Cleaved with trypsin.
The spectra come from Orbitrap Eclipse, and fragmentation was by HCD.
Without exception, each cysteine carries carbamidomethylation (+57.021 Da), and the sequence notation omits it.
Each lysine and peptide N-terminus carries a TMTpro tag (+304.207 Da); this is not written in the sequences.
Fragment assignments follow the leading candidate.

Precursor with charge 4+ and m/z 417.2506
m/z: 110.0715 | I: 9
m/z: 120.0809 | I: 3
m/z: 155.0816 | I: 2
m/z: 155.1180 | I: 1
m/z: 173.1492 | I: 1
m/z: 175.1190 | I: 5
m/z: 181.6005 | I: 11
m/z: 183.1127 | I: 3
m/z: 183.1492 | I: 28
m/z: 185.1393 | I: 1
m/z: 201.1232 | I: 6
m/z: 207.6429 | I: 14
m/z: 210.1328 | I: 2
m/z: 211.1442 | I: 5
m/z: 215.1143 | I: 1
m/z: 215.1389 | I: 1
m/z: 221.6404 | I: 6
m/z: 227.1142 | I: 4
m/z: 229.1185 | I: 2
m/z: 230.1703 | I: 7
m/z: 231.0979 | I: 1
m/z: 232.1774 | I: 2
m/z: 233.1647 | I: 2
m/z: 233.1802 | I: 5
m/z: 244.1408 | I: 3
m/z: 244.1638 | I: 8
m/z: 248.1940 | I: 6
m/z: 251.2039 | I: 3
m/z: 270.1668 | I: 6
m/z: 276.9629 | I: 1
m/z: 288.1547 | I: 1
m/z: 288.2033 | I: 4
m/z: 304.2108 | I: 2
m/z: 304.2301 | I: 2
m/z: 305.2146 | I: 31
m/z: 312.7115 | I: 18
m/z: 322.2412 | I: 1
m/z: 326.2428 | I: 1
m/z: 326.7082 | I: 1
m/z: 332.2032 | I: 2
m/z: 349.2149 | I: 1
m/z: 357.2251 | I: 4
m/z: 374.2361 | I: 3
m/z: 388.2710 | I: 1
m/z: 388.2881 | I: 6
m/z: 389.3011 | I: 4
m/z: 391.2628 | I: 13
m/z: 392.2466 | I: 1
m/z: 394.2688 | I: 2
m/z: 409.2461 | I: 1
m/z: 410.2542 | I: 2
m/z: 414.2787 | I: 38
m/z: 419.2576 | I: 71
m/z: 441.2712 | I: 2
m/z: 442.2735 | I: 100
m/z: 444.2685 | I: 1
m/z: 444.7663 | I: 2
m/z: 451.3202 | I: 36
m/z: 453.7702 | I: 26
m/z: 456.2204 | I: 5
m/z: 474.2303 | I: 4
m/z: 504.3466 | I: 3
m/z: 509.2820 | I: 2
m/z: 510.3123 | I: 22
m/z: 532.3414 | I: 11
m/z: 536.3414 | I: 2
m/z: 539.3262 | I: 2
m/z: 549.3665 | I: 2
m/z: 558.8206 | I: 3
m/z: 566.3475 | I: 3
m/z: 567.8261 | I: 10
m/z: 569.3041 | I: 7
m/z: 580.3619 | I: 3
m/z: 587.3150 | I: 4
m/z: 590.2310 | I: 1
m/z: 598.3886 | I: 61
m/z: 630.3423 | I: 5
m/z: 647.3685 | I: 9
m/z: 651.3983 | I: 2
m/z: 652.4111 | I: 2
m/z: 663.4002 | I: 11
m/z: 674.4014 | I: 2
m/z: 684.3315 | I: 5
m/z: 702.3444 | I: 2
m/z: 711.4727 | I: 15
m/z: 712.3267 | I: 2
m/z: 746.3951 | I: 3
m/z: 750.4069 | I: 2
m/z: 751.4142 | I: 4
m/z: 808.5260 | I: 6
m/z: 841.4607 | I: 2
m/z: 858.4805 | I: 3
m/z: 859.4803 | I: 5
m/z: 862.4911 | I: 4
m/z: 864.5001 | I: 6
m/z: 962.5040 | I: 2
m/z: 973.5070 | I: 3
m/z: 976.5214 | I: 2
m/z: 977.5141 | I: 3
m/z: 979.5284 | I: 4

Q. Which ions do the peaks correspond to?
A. {"451.3202": "y_1 +K", "566.3475": "y_2 +D", "663.4002": "y_3 +P", "332.2032": "y_3(2+)", "410.2542": "y_4(2+) +R", "453.7702": "y_5(2+) +S", "510.3123": "y_6(2+) +I", "567.8261": "y_7(2+) +D", "419.2576": "b_1 +N", "532.3414": "b_2 +L", "647.3685": "b_3 +D", "444.7663": "y_5-H2O(2+)", "558.8206": "y_7-H2O(2+)", "630.3423": "b_3-NH3", "391.2628": "a_1", "504.3466": "a_2", "357.2251": "int. ISR", "456.2204": "int. SRPD", "305.2146": "cleaved tag"}

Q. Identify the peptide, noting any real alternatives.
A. NLDISRPDK [99%]

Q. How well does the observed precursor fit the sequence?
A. That is an error of +1.6 ppm, since the calculated m/z is 417.2499.

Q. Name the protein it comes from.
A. Dolichyl-diphosphooligosaccharide--protein glycosyltransferase subunit STT3A (Stt3a, P46978), residues 432 to 440.

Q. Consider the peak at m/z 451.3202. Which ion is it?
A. The annotation at m/z 451.3202 is y_1, which stands for the last residue (K), charge 1+.

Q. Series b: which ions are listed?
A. b1, b2 and b3.